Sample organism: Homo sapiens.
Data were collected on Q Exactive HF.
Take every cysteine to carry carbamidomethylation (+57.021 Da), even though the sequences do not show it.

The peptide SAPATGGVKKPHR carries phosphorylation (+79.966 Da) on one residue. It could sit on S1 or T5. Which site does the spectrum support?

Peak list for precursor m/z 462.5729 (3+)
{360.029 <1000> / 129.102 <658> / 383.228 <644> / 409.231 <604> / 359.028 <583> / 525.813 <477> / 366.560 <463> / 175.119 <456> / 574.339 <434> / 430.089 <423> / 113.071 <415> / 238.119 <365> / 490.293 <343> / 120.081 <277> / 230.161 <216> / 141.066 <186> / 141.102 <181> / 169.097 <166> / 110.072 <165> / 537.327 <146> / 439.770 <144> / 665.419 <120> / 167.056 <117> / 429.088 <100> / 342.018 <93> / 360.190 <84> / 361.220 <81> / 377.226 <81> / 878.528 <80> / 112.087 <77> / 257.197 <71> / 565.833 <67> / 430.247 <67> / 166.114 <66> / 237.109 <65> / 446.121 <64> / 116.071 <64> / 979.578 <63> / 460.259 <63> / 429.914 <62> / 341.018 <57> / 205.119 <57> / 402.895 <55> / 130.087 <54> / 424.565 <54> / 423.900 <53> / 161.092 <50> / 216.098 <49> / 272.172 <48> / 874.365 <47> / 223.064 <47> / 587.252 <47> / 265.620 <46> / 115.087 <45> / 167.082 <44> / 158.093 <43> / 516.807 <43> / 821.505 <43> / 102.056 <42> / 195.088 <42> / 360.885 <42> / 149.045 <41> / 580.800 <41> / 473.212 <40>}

The site is S1, that is, S[Phospho]APATGGVKKPHR. A fit to y9^2 at 490.293, y10^2 at 525.813 and y11^2 at 574.339 is obtained with S1 and not with T5.

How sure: very strong
Peak annotations:
ion	m/z
y1	175.119
y3	409.231
y3^2	205.119
y4	537.327
y5	665.419
y7	821.505
y8	878.528
y8^2	439.770
y9	979.578
y9^2	490.293
y10^2	525.813
y11^2	574.339
y11^3	383.228
y1-NH3	158.093
y10-H2O^2	516.807
b2-H3PO4	141.066
b3-H3PO4	238.119
parent-H3PO4^3	429.914
int TGG	216.098
immonium H	110.072
immonium R-NH3	112.087
parent-H3PO4^3+i	430.247